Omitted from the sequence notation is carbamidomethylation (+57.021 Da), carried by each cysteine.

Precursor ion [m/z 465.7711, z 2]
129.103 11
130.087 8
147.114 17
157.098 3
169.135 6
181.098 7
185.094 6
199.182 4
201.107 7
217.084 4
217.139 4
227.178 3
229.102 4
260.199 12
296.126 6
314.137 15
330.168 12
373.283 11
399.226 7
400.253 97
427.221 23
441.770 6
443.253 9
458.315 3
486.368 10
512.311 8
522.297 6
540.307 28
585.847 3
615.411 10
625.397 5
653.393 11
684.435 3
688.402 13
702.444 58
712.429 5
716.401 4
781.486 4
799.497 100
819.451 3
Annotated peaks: 799.497 is y7, 400.253 is y7++, 702.444 is y6, 540.307 is int(PSEIL), 427.221 is int(PSEI), 147.114 is y1, 314.137 is int(PSE), 260.199 is y2, 330.168 is int(SEI), 653.393 is int(PSEILL), 373.283 is y3, 129.103 is y1-H2O, 486.368 is y4, 615.411 is y5, 443.253 is int(SEIL), 130.087 is y1-NH3, 201.107 is a2, 296.126 is int(PSE-H2O), 185.094 is int(PS), 229.102 is b2, 781.486 is y7-H2O, 217.084 is int(SE), 199.182 is int(IL-CO), 157.098 is int(PS-CO), 684.435 is y6-H2O, 227.178 is int(IL)
Plausible peptides:
* MPSEILLK 99%
Mods: none | Elemental formula: C42H75N9O12S | Mass error: +2.2 ppm | Backbone bonds with an ion: 7 of 7 | From protein: F-box only protein 15 (FBXO15, Q8NCQ5) | Location: 77-84 | Neutral mass: 929.528 Da | Order taken from the database: none

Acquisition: Source species: Homo sapiens. Acquired with HCD fragmentation.